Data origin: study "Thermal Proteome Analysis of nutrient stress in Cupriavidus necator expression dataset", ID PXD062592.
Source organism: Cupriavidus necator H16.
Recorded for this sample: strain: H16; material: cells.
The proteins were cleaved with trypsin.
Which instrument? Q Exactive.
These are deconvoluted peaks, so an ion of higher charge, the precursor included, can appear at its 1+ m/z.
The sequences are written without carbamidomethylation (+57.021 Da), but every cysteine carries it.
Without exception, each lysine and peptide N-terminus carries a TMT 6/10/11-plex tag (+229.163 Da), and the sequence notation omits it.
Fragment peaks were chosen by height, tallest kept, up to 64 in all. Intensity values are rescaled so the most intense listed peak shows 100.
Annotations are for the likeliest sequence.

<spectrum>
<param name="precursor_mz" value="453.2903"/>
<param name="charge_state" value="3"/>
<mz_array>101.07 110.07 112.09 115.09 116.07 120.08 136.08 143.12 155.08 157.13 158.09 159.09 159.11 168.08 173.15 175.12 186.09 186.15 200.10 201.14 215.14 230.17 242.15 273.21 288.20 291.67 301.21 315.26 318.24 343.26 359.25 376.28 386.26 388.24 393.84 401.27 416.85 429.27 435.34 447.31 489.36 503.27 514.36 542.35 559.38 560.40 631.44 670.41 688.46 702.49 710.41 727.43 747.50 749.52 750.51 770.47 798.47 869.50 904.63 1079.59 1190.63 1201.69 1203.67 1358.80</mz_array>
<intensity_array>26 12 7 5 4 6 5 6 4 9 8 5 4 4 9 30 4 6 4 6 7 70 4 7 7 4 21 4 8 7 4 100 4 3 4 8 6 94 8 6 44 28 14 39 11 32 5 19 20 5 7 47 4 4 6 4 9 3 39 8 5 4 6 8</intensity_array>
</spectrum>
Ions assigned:
376.28	y1
489.36	y2
560.40	y3
631.44	y4
688.46	y5
301.21	b1
429.27	b2
542.35	b3
670.41	b4
727.43	b5
798.47	b6
869.50	b7
359.25	y1-NH3
710.41	b5-NH3
273.21	a1
401.27	a2
514.36	a3
770.47	a6
158.09	int. QG-CO
186.09	int. QG
200.10	int. GAA
242.15	int. QL
101.07	imm. Q
230.17	whole tag
Putative IDs:
  AQLQGAALK (99%)
Formula: C55[13C]8H110N14[15N]2O16
Theoretical neutral mass: 1356.8495 Da
Cleavages seen: 8 of 8
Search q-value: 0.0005